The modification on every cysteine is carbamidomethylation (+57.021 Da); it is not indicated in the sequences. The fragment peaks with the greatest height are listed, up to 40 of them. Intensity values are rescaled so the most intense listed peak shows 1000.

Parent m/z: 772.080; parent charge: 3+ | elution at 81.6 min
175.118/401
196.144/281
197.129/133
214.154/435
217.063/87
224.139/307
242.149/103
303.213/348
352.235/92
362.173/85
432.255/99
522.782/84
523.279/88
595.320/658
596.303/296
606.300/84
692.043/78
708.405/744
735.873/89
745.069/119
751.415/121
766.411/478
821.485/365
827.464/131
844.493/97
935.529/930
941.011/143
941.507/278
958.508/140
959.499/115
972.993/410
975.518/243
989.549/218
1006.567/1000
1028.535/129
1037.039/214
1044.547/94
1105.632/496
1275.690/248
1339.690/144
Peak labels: 175.118 y1, 303.213 y2, 432.255 y3, 595.320 y4, 708.405 y5, 821.485 y6, 935.529 y7, 1006.567 y8, 1105.632 y9, 1339.690 y11, 735.873 y12 2+, 972.993 y16 2+, 1037.039 y17 2+, 242.149 b2, 844.493 b7, 1028.535 y17-NH3 2+, 224.139 b2-H2O, 352.235 b3-H2O, 827.464 b7-NH3, 958.508 b8-NH3, 1044.547 b9-H2O, 522.782 b9-H2O 2+, 596.303 b10-H2O 2+, 214.154 a2, 766.411 precursor-NH3 3+, 523.279 b9-H2O 2+ M+1
Assignment: QIKPYTLMSM[Oxidation]VANLLYEKR
Confidence in the match: almost certain
Modifications: oxidation on M10
Monoisotopic mass: 2313.2225 Da
Bonds covered: 13 of 18
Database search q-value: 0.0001
Source protein: Proteasome subunit beta type-3 (Psmb3, Q9R1P1)
Species: Mus musculus
Observed mass: 2313.218 Da
Order not shown by the fragments: Q1-I2, P4-L7, S9-M10

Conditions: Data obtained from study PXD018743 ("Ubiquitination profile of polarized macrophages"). The sample originates from Mus musculus. Recorded for this sample: material: macrophages; treatment: interleukin-4; extract: K-ε-GG ubiquitin remnant peptide enrichment. Protease for the digest: trypsin. Fragmentation by HCD; spectra measured on Q Exactive.